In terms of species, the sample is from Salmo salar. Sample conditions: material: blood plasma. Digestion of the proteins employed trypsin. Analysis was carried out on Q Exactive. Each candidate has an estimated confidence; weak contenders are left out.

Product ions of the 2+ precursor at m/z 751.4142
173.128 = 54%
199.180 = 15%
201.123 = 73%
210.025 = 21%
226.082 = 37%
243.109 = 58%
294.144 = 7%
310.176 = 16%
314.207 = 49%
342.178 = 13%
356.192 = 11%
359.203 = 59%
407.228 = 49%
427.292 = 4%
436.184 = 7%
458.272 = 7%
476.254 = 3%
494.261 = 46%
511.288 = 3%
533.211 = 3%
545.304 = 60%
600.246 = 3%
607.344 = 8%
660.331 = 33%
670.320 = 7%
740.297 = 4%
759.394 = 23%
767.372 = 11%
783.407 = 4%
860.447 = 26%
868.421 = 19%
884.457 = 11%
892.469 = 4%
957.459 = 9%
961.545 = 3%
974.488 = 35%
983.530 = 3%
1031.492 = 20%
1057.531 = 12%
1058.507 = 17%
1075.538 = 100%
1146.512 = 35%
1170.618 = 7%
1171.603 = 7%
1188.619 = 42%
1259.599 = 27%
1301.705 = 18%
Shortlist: {"SIIITNTVDSVPSR": "confident"}
Elemental formula: C64H112N18O23
Theoretical neutral mass: 1500.8148 Da
Precursor error: -0.6 ppm
Intensity explained: 60%
Cleavages seen: 10 of 13
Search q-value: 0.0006
Neutral mass: 1500.814 Da
Residues the ladder does not order: S1-I2, P12-R14
Fragment matches:
173.128,a2
201.123,b2
314.207,b3
342.178,y3-NH3
359.203,y3
427.292,b4
458.272,y4
545.304,y5
660.331,y6
759.394,y7
860.447,y8
957.459,y9-NH3
974.488,y9
1057.531,y10-H2O
1058.507,y10-NH3
1075.538,y10
1170.618,y11-H2O
1171.603,y11-NH3
1188.619,y11
1301.705,y12